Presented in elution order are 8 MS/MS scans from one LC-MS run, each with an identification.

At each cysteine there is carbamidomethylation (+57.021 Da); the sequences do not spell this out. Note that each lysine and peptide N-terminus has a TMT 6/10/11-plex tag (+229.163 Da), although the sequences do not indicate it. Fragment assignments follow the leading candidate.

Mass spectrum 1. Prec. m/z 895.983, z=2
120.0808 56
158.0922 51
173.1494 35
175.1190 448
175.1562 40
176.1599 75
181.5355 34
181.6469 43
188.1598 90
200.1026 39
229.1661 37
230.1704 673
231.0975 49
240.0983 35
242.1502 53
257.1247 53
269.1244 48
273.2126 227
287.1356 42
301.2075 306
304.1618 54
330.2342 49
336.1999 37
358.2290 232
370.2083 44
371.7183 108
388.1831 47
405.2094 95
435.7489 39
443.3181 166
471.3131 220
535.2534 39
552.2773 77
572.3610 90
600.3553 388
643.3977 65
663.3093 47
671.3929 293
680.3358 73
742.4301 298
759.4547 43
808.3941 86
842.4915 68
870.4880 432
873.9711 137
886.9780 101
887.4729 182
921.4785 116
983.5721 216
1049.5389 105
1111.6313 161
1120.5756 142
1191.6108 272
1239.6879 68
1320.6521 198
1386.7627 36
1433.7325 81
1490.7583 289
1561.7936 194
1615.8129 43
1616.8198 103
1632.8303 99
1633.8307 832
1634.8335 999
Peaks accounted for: 175.1190 is y1 +R, 304.1618 is y2 +E, 405.2094 is y3 +T, 552.2773 is y4 +F, 680.3358 is y5 +Q, 808.3941 is y6 +Q, 921.4785 is y7 +L, 1049.5389 is y8 +Q, 1120.5756 is y9 +A, 1191.6108 is y10 +A, 1320.6521 is y11 +E, 1433.7325 is y12 +L, 1490.7583 is y13 +G, 301.2075 is b1 +A, 358.2290 is b2 +G, 471.3131 is b3 +L, 600.3553 is b4 +E, 671.3929 is b5 +A, 742.4301 is b6 +A, 870.4880 is b7 +Q, 983.5721 is b8 +L, 1111.6313 is b9 +Q, 1239.6879 is b10 +Q, 1386.7627 is b11 +F, 158.0922 is y1-NH3, 287.1356 is y2-NH3, 388.1831 is y3-NH3, 535.2534 is y4-NH3, 663.3093 is y5-NH3, 273.2126 is a1, 330.2342 is a2, 443.3181 is a3, 572.3610 is a4, 643.3977 is a5, 842.4915 is a7, 886.9780 is parent-H2O^2, 887.4729 is parent-NH3^2, 200.1026 is int(AQ), 231.0975 is int(TE), 242.1502 is int(QL), 257.1247 is int(QQ), 370.2083 is int(QLQ), 120.0808 is imm F, 230.1704 is whole tag
Ranked matches: {"AGLEAAQLQQFTER": 0.99}
PTMs: only the fixed ones | Chemical formula: C75[13C]4H128N21[15N]O25 | Share of listed intensity explained: 69%

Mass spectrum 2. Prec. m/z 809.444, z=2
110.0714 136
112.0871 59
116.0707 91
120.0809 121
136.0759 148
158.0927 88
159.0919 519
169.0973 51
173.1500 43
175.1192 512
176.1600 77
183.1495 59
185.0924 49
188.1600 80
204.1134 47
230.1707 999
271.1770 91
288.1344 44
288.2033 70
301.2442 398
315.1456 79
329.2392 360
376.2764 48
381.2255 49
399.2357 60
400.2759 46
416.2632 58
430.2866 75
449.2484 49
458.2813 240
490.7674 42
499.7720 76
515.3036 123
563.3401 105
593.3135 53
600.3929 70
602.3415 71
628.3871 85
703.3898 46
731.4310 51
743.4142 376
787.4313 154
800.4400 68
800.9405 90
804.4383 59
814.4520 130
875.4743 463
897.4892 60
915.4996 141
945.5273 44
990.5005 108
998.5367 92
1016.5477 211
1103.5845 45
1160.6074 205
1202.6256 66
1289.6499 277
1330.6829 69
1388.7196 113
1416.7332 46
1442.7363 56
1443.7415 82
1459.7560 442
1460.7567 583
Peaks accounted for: 175.1192 is y1 +R, 288.2033 is y2 +I, 416.2632 is y3 +Q, 602.3415 is y4 +W, 703.3898 is y5 +T, 804.4383 is y6 +T, 875.4743 is y7 +A, 990.5005 is y8 +D, 1103.5845 is y9 +L, 1160.6074 is y10 +G, 1289.6499 is y11 +E, 329.2392 is b1 +V, 458.2813 is b2 +E, 515.3036 is b3 +G, 628.3871 is b4 +L, 743.4142 is b5 +D, 814.4520 is b6 +A, 915.4996 is b7 +T, 1016.5477 is b8 +T, 1202.6256 is b9 +W, 1330.6829 is b10 +Q, 158.0927 is y1-NH3, 271.1770 is y2-NH3, 399.2357 is y3-NH3, 897.4892 is b7-H2O, 998.5367 is b8-H2O, 301.2442 is a1, 430.2866 is a2, 600.3929 is a4, 800.4400 is parent-H2O^2, 288.1344 is int(TW), 315.1456 is int(WQ), 112.0871 is imm R-NH3, 159.0919 is imm W, 230.1707 is whole tag, 800.9405 is parent-H2O^2 M+1
Ranked matches: {"VEGLDATTWQIR": 0.99}
PTMs: only the fixed ones | Chemical formula: C69[13C]4H117N18[15N]O22 | Share of listed intensity explained: 69%

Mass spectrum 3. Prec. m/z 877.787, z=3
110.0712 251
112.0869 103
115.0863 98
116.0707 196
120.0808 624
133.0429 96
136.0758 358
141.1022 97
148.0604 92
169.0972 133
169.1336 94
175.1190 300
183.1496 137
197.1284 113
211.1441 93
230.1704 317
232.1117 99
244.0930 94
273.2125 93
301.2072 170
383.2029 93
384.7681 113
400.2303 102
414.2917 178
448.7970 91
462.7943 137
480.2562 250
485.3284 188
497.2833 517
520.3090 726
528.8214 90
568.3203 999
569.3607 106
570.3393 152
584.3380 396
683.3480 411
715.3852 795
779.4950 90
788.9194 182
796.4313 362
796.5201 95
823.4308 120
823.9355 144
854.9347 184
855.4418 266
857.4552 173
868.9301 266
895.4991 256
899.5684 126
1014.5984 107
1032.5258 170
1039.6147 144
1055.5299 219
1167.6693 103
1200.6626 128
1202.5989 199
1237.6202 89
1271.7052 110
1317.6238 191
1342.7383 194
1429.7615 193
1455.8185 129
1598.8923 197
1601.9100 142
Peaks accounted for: 175.1190 is y1 +R, 400.2303 is y3 +PQ, 497.2833 is y4 +P, 568.3203 is y5 +A, 683.3480 is y6 +D, 796.4313 is y7 +I, 895.4991 is y8 +V, 1055.5299 is y9 +C, 1202.5989 is y10 +F, 1317.6238 is y11 +D, 796.5201 is b5, 462.7943 is b6^2 +Q, 1039.6147 is b7 +D, 520.3090 is b7^2, 1167.6693 is b8 +Q, 584.3380 is b8^2, 1429.7615 is b10 +FD, 715.3852 is b10^2, 788.9194 is b11^2 +F, 868.9301 is b12^2 +C, 1032.5258 is b15^2 +VID, 383.2029 is y3-NH3, 480.2562 is y4-NH3, 569.3607 is b3-NH3, 779.4950 is b5-NH3, 141.1022 is int(AP-CO), 169.0972 is int(AP), 183.1496 is int(PL-CO), 211.1441 is int(PL), 244.0930 is int(QD), 112.0869 is imm R-NH3, 120.0808 is imm F, 133.0429 is imm C(cam), 230.1704 is whole tag
Ranked matches: {"RLSPLQDQFDFCVIDAPPQR": 0.99}
PTMs: only the fixed ones | Chemical formula: C114[13C]4H184N31[15N]O34S | Share of listed intensity explained: 67%

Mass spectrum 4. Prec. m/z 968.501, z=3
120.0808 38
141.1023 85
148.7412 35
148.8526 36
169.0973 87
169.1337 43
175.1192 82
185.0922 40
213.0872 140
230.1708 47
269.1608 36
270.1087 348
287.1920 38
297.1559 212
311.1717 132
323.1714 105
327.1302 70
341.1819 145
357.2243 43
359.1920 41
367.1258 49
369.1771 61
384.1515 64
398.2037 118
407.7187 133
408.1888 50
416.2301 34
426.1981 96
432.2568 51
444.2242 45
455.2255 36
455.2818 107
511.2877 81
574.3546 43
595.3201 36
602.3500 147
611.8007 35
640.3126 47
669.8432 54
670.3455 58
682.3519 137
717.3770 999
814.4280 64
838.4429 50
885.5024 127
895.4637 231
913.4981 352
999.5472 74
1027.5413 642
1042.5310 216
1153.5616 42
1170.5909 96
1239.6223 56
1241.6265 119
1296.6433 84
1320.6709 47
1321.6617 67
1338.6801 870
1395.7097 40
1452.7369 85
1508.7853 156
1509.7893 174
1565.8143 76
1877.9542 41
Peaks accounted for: 175.1192 is y1 +R, 432.2568 is y4 +GTV, 595.3201 is y5 +Y, 682.3519 is y6 +S, 838.4429 is y8 +GV, 895.4637 is y9 +G, 1042.5310 is y10 +F, 1170.5909 is y11 +Q, 1241.6265 is y12 +A, 1338.6801 is y13 +P, 669.8432 is y13^2, 1508.7853 is y15 +GL, 287.1920 is b1 +G, 455.2818 is b3 +PA, 602.3500 is b4 +F, 717.3770 is b5 +D, 814.4280 is b6 +P, 913.4981 is b7 +V, 1027.5413 is b8 +N, 1239.6223 is b10 +PD, 1296.6433 is b11 +G, 1395.7097 is b12 +V, 1452.7369 is b13 +G, 1565.8143 is b14 +L, 357.2243 is y3-H2O, 1153.5616 is y11-NH3, 1320.6709 is y13-H2O, 1321.6617 is y13-NH3, 574.3546 is a4, 885.5024 is a7, 999.5472 is a8, 141.1023 is int(PA-CO), 169.0973 is int(PA), 185.0922 is int(DP-CO), 213.0872 is int(DP), 270.1087 is int(PDG), 297.1559 is int(PAQ), 311.1717 is int(PVN), 327.1302 is int(NPD), 369.1771 is int(PDGV), 384.1515 is int(NPDG), 426.1981 is int(DPVN), 444.2242 is int(PAQF), 120.0808 is imm F, 230.1708 is whole tag, 670.3455 is y13^2 M+1, 1509.7893 is y15 M+1
Ranked matches: {"GPAFDPVNPDGVGLPAQFGGVSYGTVR": 0.99}
PTMs: only the fixed ones | Chemical formula: C129[13C]4H200N33[15N]O39 | Share of listed intensity explained: 87%

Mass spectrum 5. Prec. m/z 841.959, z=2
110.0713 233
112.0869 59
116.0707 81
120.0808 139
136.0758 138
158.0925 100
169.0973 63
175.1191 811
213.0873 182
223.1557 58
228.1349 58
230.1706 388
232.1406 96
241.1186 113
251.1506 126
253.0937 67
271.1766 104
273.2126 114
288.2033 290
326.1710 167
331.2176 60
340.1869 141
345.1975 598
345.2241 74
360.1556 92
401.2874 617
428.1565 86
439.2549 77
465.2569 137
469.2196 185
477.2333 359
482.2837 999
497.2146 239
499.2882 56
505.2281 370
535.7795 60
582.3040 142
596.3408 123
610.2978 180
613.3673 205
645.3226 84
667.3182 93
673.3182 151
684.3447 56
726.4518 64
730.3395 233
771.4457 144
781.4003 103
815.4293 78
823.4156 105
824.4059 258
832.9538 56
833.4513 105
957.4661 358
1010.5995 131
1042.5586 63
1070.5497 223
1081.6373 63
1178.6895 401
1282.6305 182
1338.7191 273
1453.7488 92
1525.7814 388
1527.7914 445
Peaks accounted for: 175.1191 is y1 +R, 288.2033 is y2 +L, 401.2874 is y3 +L, 613.3673 is y5 +PD, 726.4518 is y6 +L, 1010.5995 is y9 +GLN, 1081.6373 is y10 +A, 1178.6895 is y11 +P, 1338.7191 is y12 +C, 345.1975 is b1 +D, 505.2281 is b2 +C, 673.3182 is b4 +PA, 730.3395 is b5 +G, 957.4661 is b7 +LN, 1070.5497 is b8 +L, 1282.6305 is b10 +PD, 158.0925 is y1-NH3, 271.1766 is y2-NH3, 499.2882 is y4-NH3, 596.3408 is y5-NH3, 477.2333 is a2, 645.3226 is a4, 1042.5586 is a8, 832.9538 is parent-H2O^2, 833.4513 is parent-NH3^2, 169.0973 is int(PA), 213.0873 is int(PD), 228.1349 is int(LN), 326.1710 is int(LPD), 439.2549 is int(LPDL), 112.0869 is imm R-NH3, 230.1706 is whole tag
Ranked matches: {"DCPAGLNLPDLLR": 0.99}
PTMs: only the fixed ones | Chemical formula: C70[13C]4H124N19[15N]O22S | Share of listed intensity explained: 57%

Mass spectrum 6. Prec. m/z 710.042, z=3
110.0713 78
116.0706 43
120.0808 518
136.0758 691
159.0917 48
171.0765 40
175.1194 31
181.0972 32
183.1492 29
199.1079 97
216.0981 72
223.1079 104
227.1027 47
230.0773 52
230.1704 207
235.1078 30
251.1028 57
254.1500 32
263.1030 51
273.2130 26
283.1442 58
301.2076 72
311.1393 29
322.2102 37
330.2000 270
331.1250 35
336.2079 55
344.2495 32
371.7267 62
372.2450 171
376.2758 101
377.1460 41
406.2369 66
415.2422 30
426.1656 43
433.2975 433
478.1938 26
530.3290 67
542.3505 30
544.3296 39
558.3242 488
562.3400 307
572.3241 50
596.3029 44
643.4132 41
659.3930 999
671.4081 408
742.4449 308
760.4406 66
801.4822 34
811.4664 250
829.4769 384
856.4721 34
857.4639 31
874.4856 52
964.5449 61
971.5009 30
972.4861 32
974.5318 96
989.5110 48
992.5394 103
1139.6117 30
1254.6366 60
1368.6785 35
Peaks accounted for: 376.2758 is y1 +K, 433.2975 is y2 +G, 562.3400 is y3 +E, 659.3930 is y4 +P, 330.2000 is y4^2, 760.4406 is y5 +T, 874.4856 is y6 +N, 989.5110 is y7 +D, 301.2076 is b1 +A, 372.2450 is b2 +A, 558.3242 is b3 +W, 671.4081 is b4 +I, 742.4449 is b5 +A, 829.4769 is b6 +S, 992.5394 is b7 +Y, 1139.6117 is b8 +F, 1254.6366 is b9 +D, 1368.6785 is b10 +N, 544.3296 is y3-H2O, 856.4721 is y6-H2O, 857.4639 is y6-NH3, 971.5009 is y7-H2O, 972.4861 is y7-NH3, 811.4664 is b6-H2O, 974.5318 is b7-H2O, 273.2130 is a1, 344.2495 is a2, 530.3290 is a3, 643.4132 is a4, 801.4822 is a6, 964.5449 is a7, 181.0972 is int(TP-H2O), 199.1079 is int(TP), 216.0981 is int(NT), 223.1079 is int(SY-CO), 227.1027 is int(PE), 230.0773 is int(DN), 235.1078 is int(FD-CO), 251.1028 is int(SY), 263.1030 is int(FD), 283.1442 is int(YF-CO), 311.1393 is int(YF), 331.1250 is int(DNT), 377.1460 is int(FDN), 426.1656 is int(YFD), 478.1938 is int(FDNT), 120.0808 is imm F, 136.0758 is imm Y, 159.0917 is imm W, 230.1704 is whole tag
Ranked matches: {"AAWIASYFDNTPEGK": 0.99}
PTMs: only the fixed ones | Chemical formula: C93[13C]8H148N20[15N]2O28 | Share of listed intensity explained: 92%

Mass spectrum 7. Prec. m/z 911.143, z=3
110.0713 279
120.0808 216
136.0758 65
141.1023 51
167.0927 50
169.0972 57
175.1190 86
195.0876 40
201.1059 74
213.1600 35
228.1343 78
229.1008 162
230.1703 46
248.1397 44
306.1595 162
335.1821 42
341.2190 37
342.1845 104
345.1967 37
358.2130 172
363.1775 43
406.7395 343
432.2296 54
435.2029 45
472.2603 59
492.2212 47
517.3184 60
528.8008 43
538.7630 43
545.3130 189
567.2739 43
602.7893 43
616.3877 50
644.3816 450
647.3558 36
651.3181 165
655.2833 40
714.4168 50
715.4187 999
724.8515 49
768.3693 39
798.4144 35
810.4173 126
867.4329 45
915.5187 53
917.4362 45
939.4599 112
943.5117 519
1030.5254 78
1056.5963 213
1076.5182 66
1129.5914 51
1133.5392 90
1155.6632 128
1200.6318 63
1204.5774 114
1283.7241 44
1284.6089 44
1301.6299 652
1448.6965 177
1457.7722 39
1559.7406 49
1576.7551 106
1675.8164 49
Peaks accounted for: 175.1190 is y1 +R, 306.1595 is y2 +M, 435.2029 is y3 +E, 647.3558 is y5 +LV, 810.4173 is y6 +Y, 939.4599 is y7 +E, 1076.5182 is y8 +H, 538.7630 is y8^2, 1133.5392 is y9 +G, 567.2739 is y9^2, 1204.5774 is y10 +A, 602.7893 is y10^2, 1301.6299 is y11 +P, 651.3181 is y11^2, 1448.6965 is y12 +F, 724.8515 is y12^2, 1576.7551 is y13 +Q, 1675.8164 is y14 +V, 345.1967 is b1 +D, 432.2296 is b2 +S, 545.3130 is b3 +L, 644.3816 is b4 +V, 715.4187 is b5 +A, 943.5117 is b7 +PM, 1056.5963 is b8 +L, 1155.6632 is b9 +V, 1283.7241 is b10 +Q, 1284.6089 is y11-NH3, 1559.7406 is y13-NH3, 517.3184 is a3, 616.3877 is a4, 915.5187 is a7, 141.1023 is int(AP-CO), 167.0927 is int(GH-CO), 169.0972 is int(AP), 195.0876 is int(GH), 201.1059 is int(PM-CO), 213.1600 is int(LV), 228.1343 is int(VQ), 229.1008 is int(PM), 341.2190 is int(LVQ), 342.1845 is int(PML), 363.1775 is int(PAGH), 472.2603 is int(MLVQ), 492.2212 is int(PAGHE), 655.2833 is int(PAGHEY), 110.0713 is imm H, 120.0808 is imm F, 136.0758 is imm Y, 230.1703 is whole tag
Ranked matches: {"DSLVAPMLVQFPAGHEYLVEMR": 0.99}
PTMs: only the fixed ones | Chemical formula: C121[13C]4H196N29[15N]O34S2 | Share of listed intensity explained: 86%

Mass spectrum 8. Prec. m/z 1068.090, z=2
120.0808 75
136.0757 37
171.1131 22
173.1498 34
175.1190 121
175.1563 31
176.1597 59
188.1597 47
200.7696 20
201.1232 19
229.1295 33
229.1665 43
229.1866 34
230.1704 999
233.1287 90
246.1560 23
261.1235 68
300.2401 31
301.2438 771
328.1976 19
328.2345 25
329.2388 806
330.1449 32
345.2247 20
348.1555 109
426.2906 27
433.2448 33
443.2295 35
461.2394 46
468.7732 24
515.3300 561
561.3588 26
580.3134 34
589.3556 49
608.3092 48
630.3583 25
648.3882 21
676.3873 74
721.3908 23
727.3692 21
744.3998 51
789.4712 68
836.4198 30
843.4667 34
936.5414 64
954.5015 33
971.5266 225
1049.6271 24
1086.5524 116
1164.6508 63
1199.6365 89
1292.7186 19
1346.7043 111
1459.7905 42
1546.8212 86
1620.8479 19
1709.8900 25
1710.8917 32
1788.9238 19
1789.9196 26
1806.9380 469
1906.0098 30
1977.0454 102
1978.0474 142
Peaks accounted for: 175.1190 is y1 +R, 246.1560 is y2 +A, 345.2247 is y3 +V, 515.3300 is y5 +GL, 630.3583 is y6 +D, 744.3998 is y7 +N, 843.4667 is y8 +V, 971.5266 is y9 +Q, 1086.5524 is y10 +D, 1199.6365 is y11 +I, 1346.7043 is y12 +F, 1459.7905 is y13 +L, 1546.8212 is y14 +S, 1709.8900 is y15 +Y, 1806.9380 is y16 +P, 329.2388 is b1 +V, 426.2906 is b2 +P, 589.3556 is b3 +Y, 676.3873 is b4 +S, 789.4712 is b5 +L, 936.5414 is b6 +F, 1049.6271 is b7 +I, 1164.6508 is b8 +D, 1292.7186 is b9 +Q, 1620.8479 is b12 +VND, 229.1295 is y2-NH3, 328.1976 is y3-NH3, 727.3692 is y7-NH3, 954.5015 is y9-NH3, 721.3908 is y13-H2O^2, 1788.9238 is y16-H2O, 1789.9196 is y16-NH3, 301.2438 is a1, 561.3588 is a3, 648.3882 is a4, 171.1131 is int(GL), 201.1232 is int(SL), 233.1287 is int(PY-CO), 261.1235 is int(PY), 330.1449 is int(PYS-H2O), 348.1555 is int(PYS), 461.2394 is int(PYSL), 608.3092 is int(PYSLF), 120.0808 is imm F, 136.0757 is imm Y, 230.1704 is whole tag, 1710.8917 is y15 M+1
Ranked matches: {"VPYSLFIDQVNDGLVAR": 0.99}
PTMs: only the fixed ones | Chemical formula: C95[13C]4H156N23[15N]O28 | Share of listed intensity explained: 88%

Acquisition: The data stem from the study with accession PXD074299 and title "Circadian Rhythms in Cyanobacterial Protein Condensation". Origin (species): Synechococcus elongatus PCC 7942 = FACHB-805. Recorded for this sample: strain: PCC 7942; time: dawn; extract: insoluble pellet fraction. Proteolytic enzyme: trypsin. Peptides were fragmented with HCD and the spectra were recorded on Orbitrap Fusion Lumos.